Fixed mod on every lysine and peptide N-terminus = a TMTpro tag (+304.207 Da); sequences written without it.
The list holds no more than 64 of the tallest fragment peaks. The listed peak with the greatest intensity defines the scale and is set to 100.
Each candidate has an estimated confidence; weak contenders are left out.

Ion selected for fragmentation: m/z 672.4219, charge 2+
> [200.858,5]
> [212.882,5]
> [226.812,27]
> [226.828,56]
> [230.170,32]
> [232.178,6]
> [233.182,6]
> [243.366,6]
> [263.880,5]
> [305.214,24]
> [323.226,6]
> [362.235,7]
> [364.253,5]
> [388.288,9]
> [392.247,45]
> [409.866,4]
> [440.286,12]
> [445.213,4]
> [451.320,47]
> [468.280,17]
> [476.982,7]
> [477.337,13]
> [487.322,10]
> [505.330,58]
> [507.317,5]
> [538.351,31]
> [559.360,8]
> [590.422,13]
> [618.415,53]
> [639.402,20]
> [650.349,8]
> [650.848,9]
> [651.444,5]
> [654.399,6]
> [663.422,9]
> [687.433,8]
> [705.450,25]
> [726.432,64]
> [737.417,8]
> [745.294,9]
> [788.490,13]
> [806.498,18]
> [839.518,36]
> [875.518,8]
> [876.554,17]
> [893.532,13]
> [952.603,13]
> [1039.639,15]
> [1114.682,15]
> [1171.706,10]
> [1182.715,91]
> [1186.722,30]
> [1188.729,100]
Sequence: SIISTSK
Est. probability: 0.99
Modifications: only the fixed ones
Calculated monoisotopic mass: 1342.8317 Da
Precursor error: -1.8 ppm
Intensity explained: 49%
Bonds covered: 6 of 6
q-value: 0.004
Organism: Bdellovibrio bacteriovorus
Identified fragments: cleaved tag 305.214; a_1 364.253; b_1 392.247; y_1 451.320; a_2 477.337; b_2-H2O 487.322; b_2 505.330; y_2 538.351; a_3 590.422; b_3 618.415; y_3 639.402; p-H2O++ 663.422; b_4-H2O 687.433; b_4 705.450; y_4 726.432; b_5-H2O 788.490; b_5 806.498; y_5 839.518; b_6-H2O 875.518; b_6 893.532; y_6 952.603

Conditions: Protein digestion was performed with trypsin. Spectra were acquired on Orbitrap Fusion Lumos.